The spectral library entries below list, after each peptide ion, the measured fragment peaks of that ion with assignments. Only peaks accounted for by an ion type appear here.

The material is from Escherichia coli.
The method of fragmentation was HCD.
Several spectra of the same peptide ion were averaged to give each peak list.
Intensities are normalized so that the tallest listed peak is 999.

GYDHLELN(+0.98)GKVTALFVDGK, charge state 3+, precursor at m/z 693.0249
204.134;999 "y2"
850.469;881 "y8"
319.161;563 "y3"
186.124;529 "y2-H2O"
715.303;514 "b6"
586.261;460 "b5"
565.295;420 "y5"
193.097;411 "a2"
828.388;410 "b7"
949.532;371 "y9"
749.417;327 "y7"
147.113;324 "y1"
678.380;321 "y6"
943.415;304 "b8"
173.129;291 "internal VT-CO"
418.229;269 "y4"
1000.435;265 "b9"
201.123;259 "internal VT"
473.178;258 "b4"
253.093;213 "internal DH"
558.266;203 "a5"
301.150;199 "y3-H2O"
251.150;194 "internal HL"
445.183;192 "a4"
400.219;160 "y4-H2O"
173.092;148 "internal TA"
183.113;145 "internal VT-H2O"
155.081;143 "internal TA-H2O"
261.159;127 "internal LF"
Certainty: very strong

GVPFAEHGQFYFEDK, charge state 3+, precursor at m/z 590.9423
129.102;999 "a2"
759.338;407 "y12++"
217.134;390 "internal PF-CO"
262.140;359 "y2"
136.076;310 "immonium Y"
538.912;297 "y13+++"
1033.463;293 "y8"
147.113;280 "y1"
585.764;245 "y9++"
685.804;239 "y11++"
538.251;213 "y4"
807.865;190 "y13++"
130.086;189 "y1-NH3"
848.382;188 "y6"
245.130;175 "internal PF"
701.312;168 "y5"
157.097;139 "b2"
373.172;125 "y3-H2O"
1170.522;119 "y9"
445.208;108 "internal PFAE"
316.165;102 "internal PFA"
391.182;102 "y3"
582.263;91 "internal PFAEH"
244.129;84 "y2-H2O"
219.112;75 "internal FA"
191.118;68 "internal FA-CO"
277.117;61 "internal FE"
169.133;59 "internal VP-CO"
197.128;56 "internal VP"
750.826;55 "y12-NH3++"
Certainty: very strong

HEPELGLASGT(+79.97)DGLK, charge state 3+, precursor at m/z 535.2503
663.312;999 "b6"
147.113;722 "y1"
129.103;634 "y1-H2O"
659.336;593 "y7-H3PO4"
267.109;574 "b2"
572.305;458 "y6-H3PO4"
730.374;405 "y8-H3PO4"
493.205;377 "b4"
130.087;376 "y1-NH3"
776.396;302 "b7"
317.219;263 "y3"
757.316;198 "y7"
515.285;177 "y5-H3PO4"
397.208;165 "internal PELG"
432.246;132 "y4"
748.394;123 "a7"
249.099;123 "b2-H2O"
828.352;122 "y8"
556.272;119 "y11++"
258.146;118 "y5-H3PO4++"
239.115;110 "a2"
159.077;107 "internal AS"
635.316;106 "a6"
645.298;106 "b6-H2O"
Certainty: strong

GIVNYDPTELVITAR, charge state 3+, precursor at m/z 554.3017
460.286;999 "y4"
175.118;956 "y1"
559.356;847 "y5"
143.117;842 "a2"
136.075;833 "immonium Y"
171.112;404 "b2"
330.180;369 "y3-NH3"
347.203;245 "y3"
672.441;240 "y6"
246.154;216 "y2"
Certainty: very strong